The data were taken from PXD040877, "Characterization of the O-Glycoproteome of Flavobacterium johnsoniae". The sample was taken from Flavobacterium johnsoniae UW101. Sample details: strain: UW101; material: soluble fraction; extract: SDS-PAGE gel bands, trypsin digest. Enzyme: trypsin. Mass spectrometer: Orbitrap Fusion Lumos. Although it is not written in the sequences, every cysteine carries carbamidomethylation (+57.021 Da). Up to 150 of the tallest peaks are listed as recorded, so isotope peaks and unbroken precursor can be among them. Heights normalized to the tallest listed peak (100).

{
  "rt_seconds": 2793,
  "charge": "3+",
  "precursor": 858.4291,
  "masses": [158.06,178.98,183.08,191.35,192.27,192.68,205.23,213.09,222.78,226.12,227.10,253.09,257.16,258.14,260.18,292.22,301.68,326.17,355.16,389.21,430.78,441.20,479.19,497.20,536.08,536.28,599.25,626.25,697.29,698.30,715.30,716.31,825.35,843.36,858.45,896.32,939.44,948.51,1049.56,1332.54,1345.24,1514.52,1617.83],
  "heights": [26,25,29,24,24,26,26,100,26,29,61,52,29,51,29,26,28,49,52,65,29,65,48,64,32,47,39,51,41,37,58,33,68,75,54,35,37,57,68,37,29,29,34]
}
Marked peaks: 213.09 = internal PD, 227.10 = b2-H2O, 253.09 = internal HD, 257.16 = y2-H2O, 258.14 = y2-NH3, 326.17 = internal IPD, 389.21 = y3, 441.20 = internal PDID, 479.19 = b4-H2O, 497.20 = b4, 536.28 = y4, 626.25 = b5-H2O, 697.29 = b6-H2O, 698.30 = b6-H2O iso1, 715.30 = b6, 716.31 = b6 iso1, 825.35 = b7-H2O, 843.36 = b7, 948.51 = y8, 1049.56 = y9, 1617.83 = y14
Proposed peptides:
- [Acetyl]-TTHDFAQIPDIDKTLADLFNQK | possible, 40%